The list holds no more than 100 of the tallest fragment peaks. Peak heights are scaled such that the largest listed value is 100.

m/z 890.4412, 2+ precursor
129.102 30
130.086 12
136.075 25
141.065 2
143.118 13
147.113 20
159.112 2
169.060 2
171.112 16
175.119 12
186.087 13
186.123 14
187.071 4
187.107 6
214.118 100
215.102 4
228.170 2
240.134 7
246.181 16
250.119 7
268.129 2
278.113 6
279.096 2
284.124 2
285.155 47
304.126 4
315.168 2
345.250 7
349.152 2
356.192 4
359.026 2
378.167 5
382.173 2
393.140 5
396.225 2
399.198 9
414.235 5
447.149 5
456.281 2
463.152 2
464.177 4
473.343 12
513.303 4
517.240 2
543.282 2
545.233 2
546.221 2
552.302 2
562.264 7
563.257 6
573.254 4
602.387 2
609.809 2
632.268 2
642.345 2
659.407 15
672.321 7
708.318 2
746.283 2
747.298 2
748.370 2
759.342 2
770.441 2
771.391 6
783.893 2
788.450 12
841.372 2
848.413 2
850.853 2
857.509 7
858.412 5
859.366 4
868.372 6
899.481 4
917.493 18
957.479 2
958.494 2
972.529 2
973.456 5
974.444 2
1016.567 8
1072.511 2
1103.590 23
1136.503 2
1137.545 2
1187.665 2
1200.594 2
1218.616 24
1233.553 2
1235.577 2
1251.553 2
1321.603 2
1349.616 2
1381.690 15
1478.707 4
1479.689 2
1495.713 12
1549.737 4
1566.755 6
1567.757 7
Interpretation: (+43.01)-AVANYDSVEEGEKVVK
How sure: firm, 99%
Mods: carbamylation on the N-terminus | Calculated mass: 1778.8687 Da | Precursor mass error: -0.5 ppm | Intensity explained: 79% | Bond coverage: 14 of 15 | Protein: Peroxisomal multifunctional enzyme type 2 (HSD17B4, P51659) | Organism: Homo sapiens | Residues the ladder does not order: A1-V2
Matched peaks: 214.12 -> b2 | 285.16 -> b3 | 129.10 -> y1-H2O | 136.08 -> imm(Y) | 1218.62 -> y11 | 1103.59 -> y10 | 147.11 -> y1 | 917.49 -> y8 | 171.11 -> int. VA | 246.18 -> y2 | 1381.69 -> y12 | 659.41 -> y6 | 186.12 -> a2 | 143.12 -> int. VA-CO | 186.09 -> int. AN | 788.45 -> y7 | 130.09 -> y1-NH3 | 473.34 -> y4 | 1495.71 -> y13 | 399.20 -> b4 | 1016.57 -> y9 | 562.26 -> b5 | 345.25 -> y3 | 250.12 -> int. NY-CO | 1567.76 -> y14 iso1 | 1566.76 -> y14 | 187.11 -> int. SV | 278.11 -> int. NY | 393.14 -> int. NYD | 414.24 -> int. GEKV | 1549.74 -> y14-NH3 | 187.07 -> int. EG | 464.18 -> int. ANYD | 1478.71 -> y13-NH3 | 899.48 -> y8-H2O | 1200.59 -> y11-H2O | 545.23 -> b5-NH3 | 228.17 -> y2-H2O | 349.15 -> int. ANY | 552.30 -> y10^2 | 159.11 -> int. SV-CO | 602.39 -> y5 | 748.37 -> y13^2 | 747.30 -> b7-NH3 | 279.10 -> int. YD | 169.06 -> int. EG-H2O | 609.81 -> y11^2 | 382.17 -> b4-NH3 | 759.34 -> b14-NH3^2 | 783.89 -> y14^2 | 456.28 -> int. EKVV | 770.44 -> y7-H2O | 315.17 -> int. GEK

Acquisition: Sample organism: Homo sapiens. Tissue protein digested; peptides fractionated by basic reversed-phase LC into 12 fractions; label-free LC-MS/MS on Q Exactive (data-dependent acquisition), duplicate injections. Sample conditions: material: lung tissue; clinical group: lung squamous cell carcinoma tumor; method: label-free LC-MS/MS, Q Exactive, basic reversed-phase fractionation; fraction: bRPLC fraction 12. The protein sample was treated with trypsin for digestion. These are HCD spectra.